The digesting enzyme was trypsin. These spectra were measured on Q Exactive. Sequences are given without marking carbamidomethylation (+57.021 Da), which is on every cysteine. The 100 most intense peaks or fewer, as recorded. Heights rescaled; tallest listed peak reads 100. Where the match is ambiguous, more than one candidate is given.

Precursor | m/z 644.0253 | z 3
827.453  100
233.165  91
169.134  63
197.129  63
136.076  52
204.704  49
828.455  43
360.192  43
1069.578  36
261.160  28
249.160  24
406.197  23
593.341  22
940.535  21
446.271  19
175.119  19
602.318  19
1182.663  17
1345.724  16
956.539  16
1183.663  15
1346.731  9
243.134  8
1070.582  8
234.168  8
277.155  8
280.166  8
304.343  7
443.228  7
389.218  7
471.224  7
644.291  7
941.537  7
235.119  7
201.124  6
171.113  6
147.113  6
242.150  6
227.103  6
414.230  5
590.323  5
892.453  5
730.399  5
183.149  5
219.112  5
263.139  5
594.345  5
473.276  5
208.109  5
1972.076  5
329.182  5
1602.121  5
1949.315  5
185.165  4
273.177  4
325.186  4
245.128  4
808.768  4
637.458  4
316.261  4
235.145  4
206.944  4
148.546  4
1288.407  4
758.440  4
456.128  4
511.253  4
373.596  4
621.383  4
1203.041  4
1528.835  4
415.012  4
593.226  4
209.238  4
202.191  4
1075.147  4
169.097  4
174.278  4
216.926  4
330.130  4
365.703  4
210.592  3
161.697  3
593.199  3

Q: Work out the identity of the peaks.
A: Y immonium (136.076), internal PV-CO (169.134), y1 (175.119), internal PV (197.129), a2 (233.165), a2 13C (234.168), internal PH (235.119), internal VY-CO (235.145), internal LQ (242.150), internal LE (243.134), internal YL-CO (249.160), b2 (261.160), internal VY (263.139), internal YL (277.155), internal QPV (325.186), internal PVY (360.192), y6++ (365.703), b3 (389.218), internal YLE (406.197), y7++ (414.230), y4 (446.271), internal PVYL (473.276), y5 (593.341), y5 13C (594.345), internal PVYLE (602.318), y6 (730.399), y7 (827.453), y7 13C (828.455), y8 (940.535), y8 13C (941.537), y9 (1069.578), y9 13C (1070.582), y10 (1182.663), y10 13C (1183.663), y11 (1345.724), y11 13C (1346.731)

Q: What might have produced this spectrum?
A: FLQPVYLELPHFSALR - 0.99

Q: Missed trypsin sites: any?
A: No missed sites.

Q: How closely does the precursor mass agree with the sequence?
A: Compared with the calculated m/z (644.0244), the error amounts to +1.5 ppm.

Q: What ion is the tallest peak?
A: m/z 827.453 is identified as y7, representing the last 7 residues (PHFSALR), charge 1+.